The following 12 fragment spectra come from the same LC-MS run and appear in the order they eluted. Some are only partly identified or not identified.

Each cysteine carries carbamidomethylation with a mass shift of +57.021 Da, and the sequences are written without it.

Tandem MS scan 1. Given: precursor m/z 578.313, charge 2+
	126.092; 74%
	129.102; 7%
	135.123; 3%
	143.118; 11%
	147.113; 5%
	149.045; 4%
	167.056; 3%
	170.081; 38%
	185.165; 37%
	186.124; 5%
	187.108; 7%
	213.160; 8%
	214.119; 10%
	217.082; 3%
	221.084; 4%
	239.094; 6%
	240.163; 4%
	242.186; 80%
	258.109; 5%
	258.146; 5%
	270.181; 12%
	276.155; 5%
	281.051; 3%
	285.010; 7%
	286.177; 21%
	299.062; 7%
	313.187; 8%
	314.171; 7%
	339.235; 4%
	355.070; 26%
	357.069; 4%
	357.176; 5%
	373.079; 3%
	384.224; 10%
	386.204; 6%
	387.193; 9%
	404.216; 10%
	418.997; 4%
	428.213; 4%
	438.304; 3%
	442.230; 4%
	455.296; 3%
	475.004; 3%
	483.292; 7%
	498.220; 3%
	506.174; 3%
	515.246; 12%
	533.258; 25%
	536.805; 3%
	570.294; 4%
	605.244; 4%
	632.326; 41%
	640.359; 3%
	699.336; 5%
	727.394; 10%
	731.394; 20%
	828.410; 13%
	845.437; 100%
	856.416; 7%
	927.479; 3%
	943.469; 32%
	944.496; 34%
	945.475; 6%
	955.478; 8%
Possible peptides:
  LVSESSDVVSK[+6.0201] - uncertain
Marked peaks:
  185.165 a2
  943.469 y9
  727.394 y7
  213.160 b2
  339.235 y3
  240.163 y2
  438.304 y4
  640.359 y6
  135.123 y1-H2O

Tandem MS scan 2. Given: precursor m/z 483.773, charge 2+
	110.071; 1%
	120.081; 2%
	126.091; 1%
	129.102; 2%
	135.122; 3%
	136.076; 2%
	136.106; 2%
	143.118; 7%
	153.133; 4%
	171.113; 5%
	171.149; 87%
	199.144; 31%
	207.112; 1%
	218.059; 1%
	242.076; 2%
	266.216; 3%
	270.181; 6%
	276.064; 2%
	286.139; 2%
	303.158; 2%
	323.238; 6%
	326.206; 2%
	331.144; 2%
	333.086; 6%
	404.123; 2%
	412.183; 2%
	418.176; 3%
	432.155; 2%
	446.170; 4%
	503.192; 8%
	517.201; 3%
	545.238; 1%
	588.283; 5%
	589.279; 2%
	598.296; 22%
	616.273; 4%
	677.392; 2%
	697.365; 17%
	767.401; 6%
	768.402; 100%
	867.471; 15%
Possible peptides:
  VVAVDCGIK[+6.0201] - secure
Protein's organism: Mus musculus
Marked peaks:
  768.402 y7
  171.149 a2
  199.144 b2
  598.296 y5
  697.365 y6
  867.471 y8
  143.118 internal VA-CO
  270.181 b3
  323.238 y3
  333.086 internal DCG
  171.113 internal VA
  153.133 y1
  446.170 internal AVDC
  266.216 y2
  135.122 y1-H2O
  432.155 internal VDCG
  331.144 internal CGI
  136.106 y1-NH3
  286.139 internal AVD
  276.064 internal DC
  218.059 internal CG

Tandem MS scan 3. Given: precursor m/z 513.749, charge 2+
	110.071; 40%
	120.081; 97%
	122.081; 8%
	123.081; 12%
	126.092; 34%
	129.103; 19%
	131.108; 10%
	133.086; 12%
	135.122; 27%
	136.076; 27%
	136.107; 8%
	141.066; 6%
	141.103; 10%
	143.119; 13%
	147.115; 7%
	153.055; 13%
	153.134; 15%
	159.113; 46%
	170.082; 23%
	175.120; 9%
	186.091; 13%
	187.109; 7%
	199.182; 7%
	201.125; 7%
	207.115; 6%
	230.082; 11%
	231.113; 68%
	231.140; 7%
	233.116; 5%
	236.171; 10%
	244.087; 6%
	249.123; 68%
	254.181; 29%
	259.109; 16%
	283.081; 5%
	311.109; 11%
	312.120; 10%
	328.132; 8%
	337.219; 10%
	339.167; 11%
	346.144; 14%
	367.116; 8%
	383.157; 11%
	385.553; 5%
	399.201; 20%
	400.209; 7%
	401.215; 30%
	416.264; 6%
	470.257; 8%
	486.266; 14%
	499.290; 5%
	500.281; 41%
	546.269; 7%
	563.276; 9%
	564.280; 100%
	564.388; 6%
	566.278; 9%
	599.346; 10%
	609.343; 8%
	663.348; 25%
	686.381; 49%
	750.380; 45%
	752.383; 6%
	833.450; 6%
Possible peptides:
  EFSVYM[+15.9949]TK[+6.0201] - secure
Protein's organism: Mus musculus
Marked peaks:
  564.280 y4
  120.081 immonium F
  249.123 a2
  686.381 y6-CH4SO
  159.113 internal SV-CO
  750.380 y6
  500.281 y4-CH4SO
  401.215 y3
  254.181 y2
  135.122 y1-H2O
  136.076 immonium Y
  663.348 y5
  259.109 b2-H2O
  153.134 y1
  346.144 b3-H2O
  599.346 y5-CH4SO
  337.219 y3-CH4SO
  236.171 y2-H2O
  136.107 y1-NH3
  187.109 internal SV
  546.269 y4-H2O
  833.450 y7-CH4SO

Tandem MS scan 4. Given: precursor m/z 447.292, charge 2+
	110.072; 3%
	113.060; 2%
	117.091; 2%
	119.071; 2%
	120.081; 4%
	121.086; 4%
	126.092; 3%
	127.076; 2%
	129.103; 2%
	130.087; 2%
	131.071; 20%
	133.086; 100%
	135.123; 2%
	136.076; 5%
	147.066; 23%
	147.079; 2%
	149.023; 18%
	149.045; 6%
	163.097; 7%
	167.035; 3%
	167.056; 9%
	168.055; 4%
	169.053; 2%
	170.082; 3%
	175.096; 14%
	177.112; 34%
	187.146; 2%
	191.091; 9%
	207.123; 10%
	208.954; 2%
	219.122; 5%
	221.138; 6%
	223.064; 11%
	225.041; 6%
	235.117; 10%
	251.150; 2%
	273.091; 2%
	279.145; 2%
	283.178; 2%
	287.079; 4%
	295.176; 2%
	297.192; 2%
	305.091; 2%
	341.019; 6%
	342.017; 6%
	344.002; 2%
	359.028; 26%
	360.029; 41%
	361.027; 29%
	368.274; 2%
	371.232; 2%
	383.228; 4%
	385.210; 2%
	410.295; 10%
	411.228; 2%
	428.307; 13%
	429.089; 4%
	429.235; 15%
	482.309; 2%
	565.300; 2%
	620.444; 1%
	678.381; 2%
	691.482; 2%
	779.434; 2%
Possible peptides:
  TTAAAVILK[+6.0201] - outside chance
Marked peaks:
  135.123 y1-H2O
  691.482 y7
  620.444 y6

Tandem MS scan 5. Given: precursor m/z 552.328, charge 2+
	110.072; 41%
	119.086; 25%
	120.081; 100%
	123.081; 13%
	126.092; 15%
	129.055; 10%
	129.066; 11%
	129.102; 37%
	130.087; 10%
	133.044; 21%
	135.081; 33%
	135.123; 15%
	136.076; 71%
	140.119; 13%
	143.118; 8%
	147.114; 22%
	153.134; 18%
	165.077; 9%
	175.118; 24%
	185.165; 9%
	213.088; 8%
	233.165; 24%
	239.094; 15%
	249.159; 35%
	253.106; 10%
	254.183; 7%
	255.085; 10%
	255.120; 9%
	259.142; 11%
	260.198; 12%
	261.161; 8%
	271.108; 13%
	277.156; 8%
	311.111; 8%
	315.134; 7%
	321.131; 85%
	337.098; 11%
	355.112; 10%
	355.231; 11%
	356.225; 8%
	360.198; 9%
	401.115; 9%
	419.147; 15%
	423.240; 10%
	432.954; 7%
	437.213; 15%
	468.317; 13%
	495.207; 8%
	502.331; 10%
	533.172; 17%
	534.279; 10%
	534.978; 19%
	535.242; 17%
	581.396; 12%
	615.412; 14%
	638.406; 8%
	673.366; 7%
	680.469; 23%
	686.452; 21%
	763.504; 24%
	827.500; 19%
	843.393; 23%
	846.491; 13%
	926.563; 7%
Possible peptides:
  LYM[+15.9949]VLITTK[+6.0201] - probable
Protein's organism: Mus musculus
Marked peaks:
  136.076 immonium Y
  249.159 a2
  763.504 y7-CH4SO
  680.469 y6
  827.500 y7
  153.134 y1
  135.123 y1-H2O
  468.317 y4
  581.396 y5
  355.231 y3
  259.142 b2-H2O
  277.156 b2
  254.183 y2

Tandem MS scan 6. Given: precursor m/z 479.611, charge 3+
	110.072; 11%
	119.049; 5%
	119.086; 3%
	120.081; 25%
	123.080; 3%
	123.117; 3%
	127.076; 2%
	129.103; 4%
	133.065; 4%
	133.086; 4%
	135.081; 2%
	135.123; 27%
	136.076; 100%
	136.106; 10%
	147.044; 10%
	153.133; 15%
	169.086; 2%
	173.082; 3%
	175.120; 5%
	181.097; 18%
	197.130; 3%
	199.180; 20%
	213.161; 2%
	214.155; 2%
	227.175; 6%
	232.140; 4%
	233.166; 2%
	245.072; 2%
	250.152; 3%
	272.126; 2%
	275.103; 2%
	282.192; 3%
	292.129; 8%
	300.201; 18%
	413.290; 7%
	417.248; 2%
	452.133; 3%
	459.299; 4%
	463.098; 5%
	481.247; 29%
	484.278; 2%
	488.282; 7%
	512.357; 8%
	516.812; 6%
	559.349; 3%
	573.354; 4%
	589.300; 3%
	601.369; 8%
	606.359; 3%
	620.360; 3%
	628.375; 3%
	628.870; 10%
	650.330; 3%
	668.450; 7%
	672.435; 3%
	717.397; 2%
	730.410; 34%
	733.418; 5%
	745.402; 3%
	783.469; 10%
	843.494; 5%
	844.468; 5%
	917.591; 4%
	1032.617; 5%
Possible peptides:
  YQLDK[+6.0201]DGVVLFK[+6.0201] - secure
Protein's organism: Mus musculus
Marked peaks:
  136.076 immonium Y
  135.123 y1-H2O
  120.081 immonium F
  300.201 y2
  153.133 y1
  783.469 y7
  628.870 y11-NH3 2+
  136.106 y1-NH3
  292.129 b2
  512.357 y4
  668.450 y6
  413.290 y3
  516.812 y9 2+
  1032.617 y9
  459.299 y8 2+
  573.354 y10 2+
  917.591 y8
  250.152 internal DK[+6.0201]
  282.192 y2-H2O
  628.375 y11-H2O 2+
  272.126 internal DGV
  213.161 internal VL
  275.103 b2-NH3

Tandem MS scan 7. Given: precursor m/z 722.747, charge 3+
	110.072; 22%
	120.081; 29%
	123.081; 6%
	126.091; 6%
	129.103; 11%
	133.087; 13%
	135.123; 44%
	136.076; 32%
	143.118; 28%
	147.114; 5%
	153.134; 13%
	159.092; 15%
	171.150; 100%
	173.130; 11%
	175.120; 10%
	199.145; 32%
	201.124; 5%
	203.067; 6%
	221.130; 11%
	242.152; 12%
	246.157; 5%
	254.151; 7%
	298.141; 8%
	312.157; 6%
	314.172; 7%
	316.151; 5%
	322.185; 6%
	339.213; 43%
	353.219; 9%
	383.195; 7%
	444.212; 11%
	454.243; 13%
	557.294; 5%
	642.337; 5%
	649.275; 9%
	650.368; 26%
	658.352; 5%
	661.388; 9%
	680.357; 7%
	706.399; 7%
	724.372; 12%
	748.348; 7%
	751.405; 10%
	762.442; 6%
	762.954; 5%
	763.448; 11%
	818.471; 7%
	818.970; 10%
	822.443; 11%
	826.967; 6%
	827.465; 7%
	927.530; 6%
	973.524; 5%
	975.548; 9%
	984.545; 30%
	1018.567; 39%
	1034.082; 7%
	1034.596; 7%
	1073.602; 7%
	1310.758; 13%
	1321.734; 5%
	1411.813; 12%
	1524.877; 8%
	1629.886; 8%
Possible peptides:
  VVDSLQLTGTK[+6.0201]PVATPVDWK[+6.0201] - secure
Protein's organism: Mus musculus
Marked peaks:
  171.150 a2
  135.123 y1-H2O
  339.213 y2
  1018.567 y9
  199.145 b2
  984.545 y18 2+
  650.368 y5
  159.092 immonium W
  153.134 y1
  454.243 y3
  1310.758 y12
  1411.813 y13
  242.152 internal LQ
  822.443 y7
  173.130 internal SL-CO
  444.212 internal DSLQ
  751.405 y6
  818.970 y15-NH3 2+ M+1
  975.548 y18-H2O 2+
  298.141 internal DSL-H2O
  1524.877 y14
  818.471 y15-NH3 2+
  383.195 b4-H2O
  1034.082 y19 2+
  827.465 y15 2+ M+1
  314.172 b3
  706.399 y13 2+
  322.185 y2-NH3
  203.067 internal DS
  312.157 internal PVD
  826.967 y15 2+
  762.954 y14 2+
  316.151 internal DSL
  201.124 internal SL
  642.337 b6

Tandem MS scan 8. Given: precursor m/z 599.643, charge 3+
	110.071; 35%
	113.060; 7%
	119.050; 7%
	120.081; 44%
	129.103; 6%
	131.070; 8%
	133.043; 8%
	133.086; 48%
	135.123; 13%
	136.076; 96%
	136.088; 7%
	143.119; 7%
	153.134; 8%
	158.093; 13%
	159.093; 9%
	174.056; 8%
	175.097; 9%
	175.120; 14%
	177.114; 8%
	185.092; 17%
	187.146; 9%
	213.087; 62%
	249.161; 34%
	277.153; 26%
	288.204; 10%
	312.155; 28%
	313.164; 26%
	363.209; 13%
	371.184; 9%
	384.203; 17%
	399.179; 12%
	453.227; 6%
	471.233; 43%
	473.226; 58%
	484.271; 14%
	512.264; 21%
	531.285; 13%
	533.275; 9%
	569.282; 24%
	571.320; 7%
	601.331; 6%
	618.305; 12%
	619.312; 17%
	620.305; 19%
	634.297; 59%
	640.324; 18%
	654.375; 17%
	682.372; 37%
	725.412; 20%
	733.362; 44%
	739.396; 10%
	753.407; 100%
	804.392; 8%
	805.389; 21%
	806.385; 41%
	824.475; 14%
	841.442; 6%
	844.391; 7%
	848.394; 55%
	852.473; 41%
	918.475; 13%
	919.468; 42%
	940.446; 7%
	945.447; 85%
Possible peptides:
  GFGHIGIAVPDVYSACK[+6.0201] - secure
Protein's organism: Mus musculus
Marked peaks:
  753.407 b8
  136.076 immonium Y
  945.447 y8
  213.087 internal PD
  634.297 y5
  473.226 y8 2+
  848.394 y7
  120.081 immonium F
  733.362 y6
  471.233 y4
  852.473 b9
  682.372 b7
  110.071 immonium H
  312.155 internal VPD
  313.164 y2
  569.282 b6
  512.264 b5
  725.412 a8
  185.092 internal PD-CO
  654.375 a7
  384.203 y3
  824.475 a9
  484.271 a5
  135.123 y1-H2O
  399.179 b4
  371.184 a4
  153.134 y1
  133.043 immonium C(cam)
  453.227 y4-H2O

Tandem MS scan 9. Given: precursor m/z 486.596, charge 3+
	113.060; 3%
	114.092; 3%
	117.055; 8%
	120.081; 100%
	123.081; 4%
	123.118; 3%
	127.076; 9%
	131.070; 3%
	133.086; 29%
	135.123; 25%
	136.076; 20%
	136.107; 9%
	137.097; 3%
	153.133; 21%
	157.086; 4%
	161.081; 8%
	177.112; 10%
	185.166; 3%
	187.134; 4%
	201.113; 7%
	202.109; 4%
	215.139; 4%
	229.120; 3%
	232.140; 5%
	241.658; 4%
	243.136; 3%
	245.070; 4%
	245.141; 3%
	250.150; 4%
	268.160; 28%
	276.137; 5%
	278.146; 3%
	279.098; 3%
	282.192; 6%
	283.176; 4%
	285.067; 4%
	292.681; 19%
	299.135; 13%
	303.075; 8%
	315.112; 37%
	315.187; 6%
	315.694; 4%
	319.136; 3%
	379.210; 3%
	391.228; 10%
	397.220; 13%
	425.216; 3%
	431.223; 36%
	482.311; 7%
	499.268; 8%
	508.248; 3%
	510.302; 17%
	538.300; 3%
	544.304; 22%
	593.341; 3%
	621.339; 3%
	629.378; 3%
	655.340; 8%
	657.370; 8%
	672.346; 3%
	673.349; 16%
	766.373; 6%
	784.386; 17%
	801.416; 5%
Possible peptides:
  FK[+6.0201]DIFQEIYDK[+6.0201] - secure
Protein's organism: Mus musculus
Marked peaks:
  120.081 immonium F
  431.223 y3
  133.086 b2-NH3 2+
  268.160 y2
  135.123 y1-H2O
  544.304 y4
  153.133 y1
  136.076 immonium Y
  510.302 b4
  784.386 y6-NH3
  673.349 y5
  397.220 b3
  136.107 y1-NH3
  655.340 y5-H2O
  657.370 b5
  282.192 b2
  801.416 y6
  250.150 y2-H2O
  215.139 internal EI-CO
  279.098 internal YD
  379.210 b3-H2O
  629.378 a5
  243.136 internal EI
  229.120 internal DI

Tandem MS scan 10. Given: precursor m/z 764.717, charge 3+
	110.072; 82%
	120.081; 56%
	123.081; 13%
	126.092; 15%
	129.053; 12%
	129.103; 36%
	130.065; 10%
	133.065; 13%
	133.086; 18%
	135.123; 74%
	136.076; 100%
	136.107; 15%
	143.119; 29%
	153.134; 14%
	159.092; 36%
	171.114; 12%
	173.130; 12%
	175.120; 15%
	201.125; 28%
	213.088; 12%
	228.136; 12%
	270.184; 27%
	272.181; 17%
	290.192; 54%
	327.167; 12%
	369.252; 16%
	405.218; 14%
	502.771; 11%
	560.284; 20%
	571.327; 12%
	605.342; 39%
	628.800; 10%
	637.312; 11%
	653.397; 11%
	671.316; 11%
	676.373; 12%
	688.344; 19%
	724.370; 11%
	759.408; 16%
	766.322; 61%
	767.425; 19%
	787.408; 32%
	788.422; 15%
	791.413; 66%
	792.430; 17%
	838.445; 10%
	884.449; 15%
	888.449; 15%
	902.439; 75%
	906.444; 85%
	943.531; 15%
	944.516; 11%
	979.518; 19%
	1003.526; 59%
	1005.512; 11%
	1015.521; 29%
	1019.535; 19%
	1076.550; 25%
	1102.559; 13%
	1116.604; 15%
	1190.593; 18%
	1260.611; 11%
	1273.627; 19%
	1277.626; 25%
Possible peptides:
  K[+6.0201]YFDQVDISNGLDWSLDHK[+6.0201] - secure
Protein's organism: Mus musculus
Marked peaks:
  136.076 immonium Y
  906.444 y7
  110.072 immonium H
  902.439 b7
  135.123 y1-H2O
  791.413 y6
  120.081 immonium F
  290.192 y2
  605.342 y5
  159.092 immonium W
  787.408 b6
  143.119 internal GL-CO
  1015.521 b8
  201.125 internal IS
  1277.626 y11
  1076.550 y9
  560.284 b4
  1019.535 y8
  688.344 b5
  1273.627 b11
  1190.593 y10
  272.181 y2-H2O
  136.107 y1-NH3
  405.218 y3
  153.134 y1
  1102.559 b9
  171.114 internal GL
  173.130 internal IS-CO
  228.136 internal QV
  637.312 b11 2+
  1260.611 y11-NH3
  671.316 b5-NH3
  628.800 b11-NH3 2+

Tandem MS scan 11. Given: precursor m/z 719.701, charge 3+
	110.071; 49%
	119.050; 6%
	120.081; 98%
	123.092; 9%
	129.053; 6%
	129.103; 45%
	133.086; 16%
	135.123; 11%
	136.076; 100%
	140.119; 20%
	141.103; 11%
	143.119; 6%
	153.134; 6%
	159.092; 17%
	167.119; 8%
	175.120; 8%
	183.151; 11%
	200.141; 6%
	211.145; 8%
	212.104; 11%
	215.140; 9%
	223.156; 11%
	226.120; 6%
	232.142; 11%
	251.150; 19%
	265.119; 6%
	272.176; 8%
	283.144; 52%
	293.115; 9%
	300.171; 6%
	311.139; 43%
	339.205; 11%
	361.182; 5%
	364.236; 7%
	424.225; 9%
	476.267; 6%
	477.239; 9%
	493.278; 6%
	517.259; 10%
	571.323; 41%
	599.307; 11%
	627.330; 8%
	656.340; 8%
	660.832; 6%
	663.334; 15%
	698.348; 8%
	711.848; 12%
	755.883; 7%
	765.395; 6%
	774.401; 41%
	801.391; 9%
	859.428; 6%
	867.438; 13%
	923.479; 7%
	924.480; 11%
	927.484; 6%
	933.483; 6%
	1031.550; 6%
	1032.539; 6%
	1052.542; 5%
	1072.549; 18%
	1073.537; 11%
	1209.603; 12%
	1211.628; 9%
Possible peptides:
  YFLWPLQHGTLHFCGFK[+6.0201] - secure
Protein's organism: Mus musculus
Marked peaks:
  136.076 immonium Y
  120.081 immonium F
  283.144 a2
  110.071 immonium H
  311.139 b2
  774.401 y13 2+
  251.150 internal LH
  1072.549 y9
  159.092 immonium W
  867.438 y14 2+
  1209.603 y10
  339.205 internal PLQ
  183.151 internal PL-CO
  223.156 internal LH-CO
  135.123 y1-H2O
  517.259 y4
  215.140 internal TL
  424.225 b3
  801.391 y6
  272.176 internal LW-CO
  211.145 internal PL
  153.134 y1
  300.171 internal LW
  660.832 y11-NH3 2+
  765.395 y13-H2O 2+
  476.267 internal PLQH

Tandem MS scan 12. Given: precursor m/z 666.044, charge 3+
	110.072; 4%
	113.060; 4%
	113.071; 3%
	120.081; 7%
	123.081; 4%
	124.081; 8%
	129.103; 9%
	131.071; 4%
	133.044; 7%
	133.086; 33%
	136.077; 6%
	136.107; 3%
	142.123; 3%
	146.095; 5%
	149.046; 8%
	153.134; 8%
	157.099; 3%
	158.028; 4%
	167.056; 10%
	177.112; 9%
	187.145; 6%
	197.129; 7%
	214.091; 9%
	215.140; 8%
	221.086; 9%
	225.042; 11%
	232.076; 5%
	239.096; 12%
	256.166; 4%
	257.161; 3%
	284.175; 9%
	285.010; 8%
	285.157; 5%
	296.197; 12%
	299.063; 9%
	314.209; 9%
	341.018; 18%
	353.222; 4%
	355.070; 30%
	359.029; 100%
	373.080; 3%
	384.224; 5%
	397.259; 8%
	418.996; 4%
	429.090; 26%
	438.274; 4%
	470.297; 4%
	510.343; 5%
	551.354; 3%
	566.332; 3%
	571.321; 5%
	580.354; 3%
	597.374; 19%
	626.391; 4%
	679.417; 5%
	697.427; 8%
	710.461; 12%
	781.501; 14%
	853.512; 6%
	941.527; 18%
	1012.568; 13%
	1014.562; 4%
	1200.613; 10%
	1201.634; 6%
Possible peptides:
  ITVVGVGAVGMACAISILMK[+6.0201] - secure
Protein's organism: Mus musculus
Marked peaks:
  597.374 y5
  941.527 y8
  781.501 y7
  1012.568 y9
  710.461 y6
  296.197 b3-H2O
  284.175 y2
  314.209 b3
  215.140 b2
  397.259 y3
  697.427 b8
  153.134 y1
  197.129 b2-H2O
  133.044 immonium C(cam)
  853.512 b10
  187.145 a2
  285.157 internal GVGA
  679.417 b8-H2O
  510.343 y4
  626.391 b7
  470.297 b5
  256.166 internal VVG
  136.107 y1-NH3
  551.354 b6-H2O
  580.354 y5-NH3

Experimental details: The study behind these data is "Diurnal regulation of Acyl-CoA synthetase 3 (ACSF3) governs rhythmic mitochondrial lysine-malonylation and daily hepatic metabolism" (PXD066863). Organism of origin: Mus musculus. Liver extracts in 8 M urea with inhibitors, mixed with heavy SILAC reference, reduced, alkylated, LysC/trypsin digested, HLB desalted; anti-malonyl-lysine immunoaffinity enrichment; nanoLC C18 90-min gradient on Orbitrap Exploris 480. Sample details: material: liver; genotype: Acsf3 knockdown (sh-Acsf3); time: 21 hour; extract: anti-malonyl-lysine antibody enrichment; spike-in: heavy SILAC liver reference mix. Digested with trypsin. Mass spectrometer: Orbitrap Exploris 480. Fragmentation method: HCD.